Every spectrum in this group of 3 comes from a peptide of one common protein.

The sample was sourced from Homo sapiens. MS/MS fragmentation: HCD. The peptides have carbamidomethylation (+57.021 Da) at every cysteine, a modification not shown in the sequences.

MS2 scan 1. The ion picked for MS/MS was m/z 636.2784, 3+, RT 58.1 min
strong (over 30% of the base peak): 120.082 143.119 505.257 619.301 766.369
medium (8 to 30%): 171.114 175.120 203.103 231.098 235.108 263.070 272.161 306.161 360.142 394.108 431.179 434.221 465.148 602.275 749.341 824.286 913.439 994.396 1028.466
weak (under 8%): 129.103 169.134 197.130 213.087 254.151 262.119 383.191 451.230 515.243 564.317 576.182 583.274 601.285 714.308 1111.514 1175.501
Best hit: GITEEAMM(ox)DFFNAQMR
Chance of being right: 90%
Next best: GITEEAM(ox)MDFFNAQMR (confidence 5%)
Identified fragments under the best match:
immonium F	120.082
a2	143.119
b2	171.114
y1	175.120
int. TE-28	203.103
int. TE-18	213.087
int. TE	231.098
b3-18	254.151
int. FN	262.119
int. M(ox)D	263.070
b3	272.161
y2	306.161
int. TEE	360.142
b4-18	383.191
int. TEEA	431.179
y3	434.221
int. AMM(ox)D	465.148
y4	505.257
b6-18	583.274
b6	601.285
y5-17	602.275
y5	619.301
y6-17	749.341
y6	766.369
y7	913.439
b9	994.396
y8	1028.466
y9	1175.501

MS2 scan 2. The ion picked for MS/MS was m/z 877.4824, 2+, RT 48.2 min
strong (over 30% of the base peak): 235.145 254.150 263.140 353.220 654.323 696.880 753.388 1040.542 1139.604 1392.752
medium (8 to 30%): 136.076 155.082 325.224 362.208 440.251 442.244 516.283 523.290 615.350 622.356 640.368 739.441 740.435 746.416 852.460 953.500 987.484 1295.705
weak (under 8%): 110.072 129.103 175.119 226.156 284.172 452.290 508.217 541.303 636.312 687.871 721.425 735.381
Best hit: VYVPGVVSTVVPDSAHK
Chance of being right: 99%
Identified fragments:
immonium H	110.072
y1-18	129.103
immonium Y	136.076
int. PG	155.082
a2	235.145
int. VPG	254.150
b2	263.140
y2	284.172
int. VPGV	353.220
b3	362.208
int. PGVVS	440.251
y4	442.244
int. PDSAH	508.217
b5	516.283
int. PGVVST	541.303
b6	615.350
y6-18	636.312
y6	654.323
y14-18(2+)	687.871
y14(2+)	696.880
y7-18	735.381
y15(2+)	746.416
y7	753.388
y8	852.460
y9	953.500
y10	1040.542
y11	1139.604
y13	1295.705
y14	1392.752

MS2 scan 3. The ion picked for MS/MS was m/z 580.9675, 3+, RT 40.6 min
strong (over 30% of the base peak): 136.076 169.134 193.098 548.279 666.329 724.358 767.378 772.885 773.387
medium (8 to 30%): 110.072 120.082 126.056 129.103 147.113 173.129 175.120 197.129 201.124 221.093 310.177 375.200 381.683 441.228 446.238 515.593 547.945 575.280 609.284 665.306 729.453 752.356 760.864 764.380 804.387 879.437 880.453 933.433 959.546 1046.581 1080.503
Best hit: VPPPGFEHITPMQYK
Chance of being right: 98%
Identified fragments:
immonium H	110.072
immonium F	120.082
y1-18	129.103
immonium Y	136.076
y1	147.113
a2	169.134
b2	197.129
y2	310.177
y13(3+)	515.593
y14(3+)	547.945
y14(3+) isotope	548.279
int. PPGFEH	665.306
y5	666.329
y6	767.378
y13(2+)	772.885
y13(2+) isotope	773.387

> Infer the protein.
Splicing factor U2AF 65 kDa subunit (U2AF2, P26368).

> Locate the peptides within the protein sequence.
VPPPGFEHITPMQYK (94-108), GITEEAMMDFFNAQMR (159-174), VYVPGVVSTVVPDSAHK (244-260).

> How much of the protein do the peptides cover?
Together they cover 48 out of 475 residues (10%).